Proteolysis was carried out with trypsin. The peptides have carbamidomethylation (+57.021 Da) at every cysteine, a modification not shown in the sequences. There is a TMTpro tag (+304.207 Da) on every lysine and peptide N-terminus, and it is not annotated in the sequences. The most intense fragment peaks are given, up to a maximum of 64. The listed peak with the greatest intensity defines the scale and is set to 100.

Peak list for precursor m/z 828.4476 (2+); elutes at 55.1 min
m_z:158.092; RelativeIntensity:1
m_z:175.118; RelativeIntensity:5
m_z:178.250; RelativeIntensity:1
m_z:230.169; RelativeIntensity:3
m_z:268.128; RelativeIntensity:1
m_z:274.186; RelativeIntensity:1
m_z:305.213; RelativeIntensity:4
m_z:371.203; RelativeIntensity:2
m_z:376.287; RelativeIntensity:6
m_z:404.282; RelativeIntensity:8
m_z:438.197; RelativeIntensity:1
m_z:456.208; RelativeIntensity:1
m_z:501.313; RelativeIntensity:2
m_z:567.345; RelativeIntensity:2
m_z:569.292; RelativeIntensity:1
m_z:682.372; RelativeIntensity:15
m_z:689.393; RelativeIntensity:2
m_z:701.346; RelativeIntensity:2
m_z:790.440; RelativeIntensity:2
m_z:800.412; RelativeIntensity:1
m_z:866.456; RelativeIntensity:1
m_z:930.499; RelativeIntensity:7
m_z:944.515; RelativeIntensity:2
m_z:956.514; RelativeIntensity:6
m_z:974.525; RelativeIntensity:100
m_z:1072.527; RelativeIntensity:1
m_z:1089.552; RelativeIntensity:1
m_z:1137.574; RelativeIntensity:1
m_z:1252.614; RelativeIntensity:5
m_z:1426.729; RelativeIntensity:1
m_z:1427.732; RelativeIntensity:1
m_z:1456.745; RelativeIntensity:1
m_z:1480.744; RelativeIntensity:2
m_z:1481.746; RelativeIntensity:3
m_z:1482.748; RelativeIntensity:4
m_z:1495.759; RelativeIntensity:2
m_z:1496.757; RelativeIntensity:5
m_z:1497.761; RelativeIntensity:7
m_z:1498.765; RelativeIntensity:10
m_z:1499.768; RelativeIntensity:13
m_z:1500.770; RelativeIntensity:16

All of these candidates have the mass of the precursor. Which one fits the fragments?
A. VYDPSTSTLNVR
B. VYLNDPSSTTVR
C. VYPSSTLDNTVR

VYDPSTSTLNVR, labeled A.

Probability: 99%
What each peak is: 158.092 (y1-NH3), 175.118 (y1), 274.186 (y2), 305.213 (intact tag), 371.203 (y3-NH3), 376.287 (a1), 404.282 (b1), 501.313 (y4), 567.345 (b2), 682.372 (b3), 689.393 (y6), 790.440 (y7), 866.456 (b5), 956.514 (y9-H2O), 974.525 (y9), 1072.527 (y10-NH3), 1089.552 (y10), 1137.574 (b8-H2O), 1252.614 (y11)